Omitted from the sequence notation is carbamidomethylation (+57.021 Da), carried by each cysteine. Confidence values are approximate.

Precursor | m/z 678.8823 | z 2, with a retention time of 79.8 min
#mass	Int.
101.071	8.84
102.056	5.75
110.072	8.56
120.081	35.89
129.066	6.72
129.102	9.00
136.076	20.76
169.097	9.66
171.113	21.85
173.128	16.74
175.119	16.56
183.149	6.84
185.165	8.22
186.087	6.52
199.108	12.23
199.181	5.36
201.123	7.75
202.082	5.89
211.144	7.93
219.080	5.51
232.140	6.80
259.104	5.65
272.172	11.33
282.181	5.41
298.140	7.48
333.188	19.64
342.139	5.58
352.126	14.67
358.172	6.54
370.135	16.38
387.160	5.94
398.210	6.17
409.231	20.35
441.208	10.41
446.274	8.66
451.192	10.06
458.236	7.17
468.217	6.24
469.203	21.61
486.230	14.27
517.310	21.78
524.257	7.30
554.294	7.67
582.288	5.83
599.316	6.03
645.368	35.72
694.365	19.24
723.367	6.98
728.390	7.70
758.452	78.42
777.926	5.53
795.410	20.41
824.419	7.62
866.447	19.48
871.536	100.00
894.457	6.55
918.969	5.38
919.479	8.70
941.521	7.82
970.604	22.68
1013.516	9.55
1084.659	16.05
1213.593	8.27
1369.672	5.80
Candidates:
- GAGSNVILQALGTR (near certain)
Modified residues: none; Theoretical neutral mass: 1355.7521 Da; Precursor mass error: -1.5 ppm; Share of listed intensity explained: 51%; Cleavages seen: 10 of 13; Neutral mass: 1355.750 Da; Order taken from the database: G1-A2, S4-N5, G12-T13
Marked peaks: a(2) (101.071) | b(2) (129.066) | int. LG (171.113) | y(1) (175.119) | b(3) (186.087) | int. SN (202.082) | int. GSN (259.104) | y(3) (333.188) | int. GSNV (358.172) | b(5)-NH3 (370.135) | b(5) (387.160) | y(4) (446.274) | a(6) (458.236) | b(6)-H2O (468.217) | b(6)-NH3 (469.203) | b(6) (486.230) | y(5) (517.310) | b(7)-NH3 (582.288) | b(7) (599.316) | y(6) (645.368) | y(7) (758.452) | y(8) (871.536) | y(9) (970.604)

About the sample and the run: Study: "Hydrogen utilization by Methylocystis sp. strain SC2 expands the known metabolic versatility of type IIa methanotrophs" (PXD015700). The sample derives from Methylocystis hydrogenophila. The proteins were cleaved with trypsin. Spectra were acquired on Q Exactive.